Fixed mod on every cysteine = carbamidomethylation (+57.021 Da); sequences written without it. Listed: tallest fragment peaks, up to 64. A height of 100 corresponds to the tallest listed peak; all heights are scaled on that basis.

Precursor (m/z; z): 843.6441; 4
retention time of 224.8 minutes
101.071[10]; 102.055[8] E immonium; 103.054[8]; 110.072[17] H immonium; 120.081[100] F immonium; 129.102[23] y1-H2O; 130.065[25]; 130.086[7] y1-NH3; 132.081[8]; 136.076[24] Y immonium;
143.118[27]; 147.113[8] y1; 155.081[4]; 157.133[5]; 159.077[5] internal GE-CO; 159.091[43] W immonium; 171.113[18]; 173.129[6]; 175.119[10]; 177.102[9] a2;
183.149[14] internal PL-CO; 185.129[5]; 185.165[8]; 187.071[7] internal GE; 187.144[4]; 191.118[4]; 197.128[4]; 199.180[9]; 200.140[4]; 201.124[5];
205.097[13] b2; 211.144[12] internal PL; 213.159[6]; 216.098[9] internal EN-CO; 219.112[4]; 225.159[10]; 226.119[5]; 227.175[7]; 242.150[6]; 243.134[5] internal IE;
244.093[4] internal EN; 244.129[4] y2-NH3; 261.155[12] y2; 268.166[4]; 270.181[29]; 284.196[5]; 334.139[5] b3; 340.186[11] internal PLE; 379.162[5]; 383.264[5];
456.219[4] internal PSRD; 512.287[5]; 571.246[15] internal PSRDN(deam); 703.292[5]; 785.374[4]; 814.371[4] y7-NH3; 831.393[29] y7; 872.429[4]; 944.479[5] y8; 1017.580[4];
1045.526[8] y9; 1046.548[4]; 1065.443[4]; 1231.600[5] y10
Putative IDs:
1. FGEENIEVYHSYFWPLEWTIPSRDN(deam)NK | 85%
2. something unlisted | 15%
Elemental formula: C157H215N37O47
Precursor mass error: -2.9 ppm
Cleavages seen: 8 of 26
Species: Homo sapiens
Observed mass: 3370.547 Da
Stretches of unproven order: F1-G2, E4-E17, P21-N25

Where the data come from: Species of origin: Homo sapiens. The sample: strain: HUVEC (primary human umbilical vein endothelial cells); material: endothelial cells; extract: cytoplasmic protein fraction; treatment: untreated control; method: Q Exactive, data-dependent acquisition, label-free. The digestion used trypsin. Peptide fragmentation: HCD.